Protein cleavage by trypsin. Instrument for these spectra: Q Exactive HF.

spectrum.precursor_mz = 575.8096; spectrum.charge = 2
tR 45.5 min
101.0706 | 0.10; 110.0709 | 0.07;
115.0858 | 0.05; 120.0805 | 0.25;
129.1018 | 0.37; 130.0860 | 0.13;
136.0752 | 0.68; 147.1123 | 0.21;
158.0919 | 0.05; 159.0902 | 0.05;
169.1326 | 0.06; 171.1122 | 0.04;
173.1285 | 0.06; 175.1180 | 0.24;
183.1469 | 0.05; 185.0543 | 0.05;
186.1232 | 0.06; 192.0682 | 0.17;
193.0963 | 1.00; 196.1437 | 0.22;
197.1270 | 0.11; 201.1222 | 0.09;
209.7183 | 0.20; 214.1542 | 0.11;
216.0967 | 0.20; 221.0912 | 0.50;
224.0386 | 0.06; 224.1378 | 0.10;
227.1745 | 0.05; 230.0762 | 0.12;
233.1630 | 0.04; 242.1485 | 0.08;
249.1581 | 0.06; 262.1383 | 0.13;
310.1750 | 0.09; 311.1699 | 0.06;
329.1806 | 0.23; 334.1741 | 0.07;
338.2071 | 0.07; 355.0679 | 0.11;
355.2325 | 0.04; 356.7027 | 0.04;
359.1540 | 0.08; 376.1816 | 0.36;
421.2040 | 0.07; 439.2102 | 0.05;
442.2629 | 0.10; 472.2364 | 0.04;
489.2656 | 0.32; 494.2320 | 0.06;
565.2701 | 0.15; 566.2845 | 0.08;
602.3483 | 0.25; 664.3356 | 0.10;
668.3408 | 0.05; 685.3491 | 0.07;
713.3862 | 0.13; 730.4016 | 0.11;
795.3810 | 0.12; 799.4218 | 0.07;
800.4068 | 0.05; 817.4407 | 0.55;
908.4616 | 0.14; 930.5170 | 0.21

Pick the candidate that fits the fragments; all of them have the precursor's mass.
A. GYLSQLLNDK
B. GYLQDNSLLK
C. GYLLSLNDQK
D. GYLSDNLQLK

Selected: A, GYLSQLLNDK.

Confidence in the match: confident, 99%
Matched peaks: 101.0706 (immonium Q), 129.1018 (y1-H2O), 130.0860 (y1-NH3), 136.0752 (immonium Y), 147.1123 (y1), 173.1285 (internal LS-CO), 193.0963 (a2), 201.1222 (internal LS), 214.1542 (internal QL-CO), 216.0967 (internal SQ), 221.0912 (b2), 227.1745 (internal LL), 230.0762 (internal ND), 242.1485 (internal QL), 262.1383 (y2), 311.1699 (internal LSQ-H2O), 329.1806 (internal LSQ), 334.1741 (b3), 355.2325 (internal QLL), 356.7027 (y6-H2O++), 359.1540 (y3-NH3), 376.1816 (y3), 421.2040 (b4), 442.2629 (internal LSQL), 472.2364 (y4-NH3), 489.2656 (y4), 602.3483 (y5), 713.3862 (y6-NH3), 730.4016 (y6), 799.4218 (y7-H2O), 800.4068 (y7-NH3), 817.4407 (y7), 930.5170 (y8)